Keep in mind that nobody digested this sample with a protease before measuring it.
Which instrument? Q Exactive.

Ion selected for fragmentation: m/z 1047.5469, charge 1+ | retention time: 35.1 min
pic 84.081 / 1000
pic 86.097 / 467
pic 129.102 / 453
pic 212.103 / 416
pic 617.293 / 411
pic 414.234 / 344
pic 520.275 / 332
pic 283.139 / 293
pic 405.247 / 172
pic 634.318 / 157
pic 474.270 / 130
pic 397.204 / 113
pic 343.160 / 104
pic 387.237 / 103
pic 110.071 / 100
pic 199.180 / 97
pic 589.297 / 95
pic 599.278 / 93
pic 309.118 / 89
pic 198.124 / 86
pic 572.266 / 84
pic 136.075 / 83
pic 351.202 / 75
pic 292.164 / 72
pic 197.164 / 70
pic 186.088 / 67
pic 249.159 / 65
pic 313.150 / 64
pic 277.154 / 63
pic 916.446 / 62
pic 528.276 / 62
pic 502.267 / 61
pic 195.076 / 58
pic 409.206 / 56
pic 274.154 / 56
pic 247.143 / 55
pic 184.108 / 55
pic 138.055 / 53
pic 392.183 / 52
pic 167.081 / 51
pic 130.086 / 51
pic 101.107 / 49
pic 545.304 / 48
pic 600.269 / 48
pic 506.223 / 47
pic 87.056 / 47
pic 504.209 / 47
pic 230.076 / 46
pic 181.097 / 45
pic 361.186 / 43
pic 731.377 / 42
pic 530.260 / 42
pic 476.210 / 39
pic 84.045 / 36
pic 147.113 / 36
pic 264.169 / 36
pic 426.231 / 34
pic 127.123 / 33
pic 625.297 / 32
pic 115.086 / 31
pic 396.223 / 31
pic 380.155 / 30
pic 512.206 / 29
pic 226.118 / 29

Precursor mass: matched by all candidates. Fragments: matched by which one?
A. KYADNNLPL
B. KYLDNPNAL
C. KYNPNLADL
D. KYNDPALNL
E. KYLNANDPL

The peptide is KYLDNPNAL (B).

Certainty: 99%
Ion assignments:
84.08 imm K-NH3
86.10 imm L/I
87.06 imm N
101.11 a1
136.08 imm Y
264.17 a2
283.14 internal PNA
292.16 b2
343.16 internal LDN
392.18 internal YLD
396.22 y4-H2O
397.20 y4-NH3
405.25 b3
414.23 y4
502.27 b4-H2O
506.22 internal YLDN
520.28 b4
528.28 y5
617.29 b5-NH3
625.30 y6-H2O
634.32 b5
731.38 b6
916.45 b8